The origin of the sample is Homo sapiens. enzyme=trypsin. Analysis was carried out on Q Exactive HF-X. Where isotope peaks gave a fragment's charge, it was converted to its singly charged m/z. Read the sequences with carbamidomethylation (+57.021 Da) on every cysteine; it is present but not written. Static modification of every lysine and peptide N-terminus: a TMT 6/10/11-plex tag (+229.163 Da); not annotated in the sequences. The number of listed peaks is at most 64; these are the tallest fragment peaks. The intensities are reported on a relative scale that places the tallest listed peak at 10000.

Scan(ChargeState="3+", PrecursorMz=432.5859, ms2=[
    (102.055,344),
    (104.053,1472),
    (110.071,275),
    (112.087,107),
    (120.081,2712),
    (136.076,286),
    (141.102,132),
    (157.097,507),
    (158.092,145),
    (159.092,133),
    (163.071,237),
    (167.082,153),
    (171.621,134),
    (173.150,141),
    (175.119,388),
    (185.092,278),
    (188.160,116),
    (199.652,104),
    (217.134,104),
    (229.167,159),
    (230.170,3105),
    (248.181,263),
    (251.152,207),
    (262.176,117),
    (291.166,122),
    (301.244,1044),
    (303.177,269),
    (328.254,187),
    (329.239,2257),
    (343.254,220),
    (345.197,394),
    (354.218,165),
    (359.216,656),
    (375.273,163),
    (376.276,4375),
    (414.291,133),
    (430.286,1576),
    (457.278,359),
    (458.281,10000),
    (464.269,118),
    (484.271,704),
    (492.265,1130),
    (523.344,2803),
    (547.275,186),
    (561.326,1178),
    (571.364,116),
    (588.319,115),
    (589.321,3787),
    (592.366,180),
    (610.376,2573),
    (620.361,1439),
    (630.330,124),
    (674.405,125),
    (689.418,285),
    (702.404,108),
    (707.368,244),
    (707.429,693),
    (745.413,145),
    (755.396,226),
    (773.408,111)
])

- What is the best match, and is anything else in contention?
  VEMPSFK (fairly confident)

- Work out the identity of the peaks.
  m/z 102.055: imm. E
m/z 104.053: imm. M
m/z 120.081: imm. F
m/z 157.097: internal PS-CO
m/z 167.082: internal PS-H2O
m/z 185.092: internal PS
m/z 230.170: whole tag
m/z 262.176: y2^2
m/z 301.244: a1
m/z 329.239: b1
m/z 354.218: y4^2
m/z 376.276: y1
m/z 430.286: a2
m/z 458.281: b2
m/z 523.344: y2
m/z 561.326: a3
m/z 589.321: b3
m/z 592.366: y3-H2O
m/z 610.376: y3
m/z 689.418: y4-H2O
m/z 707.429: y4
m/z 745.413: a5
m/z 755.396: b5-H2O
m/z 773.408: b5